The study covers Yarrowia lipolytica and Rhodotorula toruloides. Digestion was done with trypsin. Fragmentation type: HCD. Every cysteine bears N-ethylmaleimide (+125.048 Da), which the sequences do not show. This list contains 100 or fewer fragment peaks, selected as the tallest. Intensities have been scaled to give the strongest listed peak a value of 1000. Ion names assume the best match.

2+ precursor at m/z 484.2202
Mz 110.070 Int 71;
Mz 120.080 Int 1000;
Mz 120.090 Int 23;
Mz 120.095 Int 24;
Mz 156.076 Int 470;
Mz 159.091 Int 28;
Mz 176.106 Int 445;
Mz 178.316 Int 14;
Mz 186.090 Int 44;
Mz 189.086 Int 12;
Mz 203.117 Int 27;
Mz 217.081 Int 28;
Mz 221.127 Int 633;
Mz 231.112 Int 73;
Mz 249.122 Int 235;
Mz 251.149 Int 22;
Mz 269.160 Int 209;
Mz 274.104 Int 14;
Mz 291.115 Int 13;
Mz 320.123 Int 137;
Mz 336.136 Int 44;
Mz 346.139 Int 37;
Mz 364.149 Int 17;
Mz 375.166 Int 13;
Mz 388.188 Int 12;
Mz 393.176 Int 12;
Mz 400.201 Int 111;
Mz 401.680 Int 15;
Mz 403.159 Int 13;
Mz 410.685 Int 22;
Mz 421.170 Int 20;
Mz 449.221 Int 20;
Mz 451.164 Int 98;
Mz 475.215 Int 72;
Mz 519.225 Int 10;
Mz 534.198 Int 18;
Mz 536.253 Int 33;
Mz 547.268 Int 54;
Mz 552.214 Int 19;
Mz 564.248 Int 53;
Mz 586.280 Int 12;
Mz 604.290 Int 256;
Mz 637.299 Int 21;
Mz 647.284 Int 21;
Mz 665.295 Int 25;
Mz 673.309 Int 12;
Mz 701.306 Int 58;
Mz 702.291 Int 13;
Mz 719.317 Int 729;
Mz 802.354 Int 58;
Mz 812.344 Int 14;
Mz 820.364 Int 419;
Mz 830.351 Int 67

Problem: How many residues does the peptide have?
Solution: Its length is 8 residues.

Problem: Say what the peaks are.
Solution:
| m/z | ion |
|---|---|
| 156.076 | y1 |
| 269.160 | y2 |
| 400.201 | y3 |
| 547.268 | y4 |
| 604.290 | y5 |
| 719.317 | y6 |
| 820.364 | y7 |
| 410.685 | y7^2+ |
| 249.122 | b2 |
| 364.149 | b3 |
| 421.170 | b4 |
| 251.149 | y2-H2O |
| 701.306 | y6-H2O |
| 802.354 | y7-H2O |
| 401.680 | y7-H2O^2+ |
| 231.112 | b2-H2O |
| 346.139 | b3-H2O |
| 403.159 | b4-H2O |
| 221.127 | a2 |
| 393.176 | a4 |
| 475.215 | precursor-H2O^2+ |
| 189.086 | int TD-CO |
| 217.081 | int TD |
| 274.104 | int TDG |
| 320.123 | int DGF |
| 336.136 | int GFM |
| 449.221 | int GFML |
| 451.164 | int DGFM |
| 110.070 | H immonium |
| 120.080 | F immonium |

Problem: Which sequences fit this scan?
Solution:
1. FTDGFMLH: 0.99

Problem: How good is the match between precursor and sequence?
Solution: The expected m/z is 484.2207, making the error -1.1 ppm.

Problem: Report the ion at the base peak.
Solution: m/z 120.080 corresponds to F immonium, i.e. the immonium ion of phenylalanine.

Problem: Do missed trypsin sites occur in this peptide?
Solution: The peptide contains none.

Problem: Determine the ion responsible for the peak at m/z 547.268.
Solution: m/z 547.268 corresponds to y4, i.e. the last 4 residues (FMLH), charge 1+.